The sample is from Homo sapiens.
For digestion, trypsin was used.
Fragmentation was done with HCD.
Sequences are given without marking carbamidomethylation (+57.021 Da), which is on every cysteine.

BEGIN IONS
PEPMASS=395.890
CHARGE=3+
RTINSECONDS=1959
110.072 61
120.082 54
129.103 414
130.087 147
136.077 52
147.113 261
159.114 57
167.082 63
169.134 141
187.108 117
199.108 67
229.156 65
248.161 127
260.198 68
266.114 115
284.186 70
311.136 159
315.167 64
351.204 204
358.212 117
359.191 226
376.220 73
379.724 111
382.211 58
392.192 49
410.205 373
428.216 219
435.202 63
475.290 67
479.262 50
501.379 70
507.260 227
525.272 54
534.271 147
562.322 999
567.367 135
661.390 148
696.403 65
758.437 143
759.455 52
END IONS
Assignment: SGPSVPVSVQTK 99%
Chemical formula: C51H88N14O18; Theoretical neutral mass: 1184.6401 Da; Share of listed intensity explained: 71%; Backbone bonds with an ion: 7 of 11; Protein: WW domain-binding protein 11 (WBP11, Q9Y2W2); Location: 615-626; Protein's organism: Homo sapiens; Precursor neutral mass: 1184.648 Da
What each peak is:
129.103	y1-H2O
130.087	y1-NH3
147.113	y1
159.114	int. SV-CO
187.108	int. SV
248.161	y2
311.136	b4-H2O
315.167	int. SVQ
358.212	y3-H2O
359.191	y3-NH3
376.220	y3
379.724	y7^2+
410.205	b5-H2O
428.216	b5
475.290	y4
507.260	b6-H2O
525.272	b6
562.322	y5
661.390	y6
758.437	y7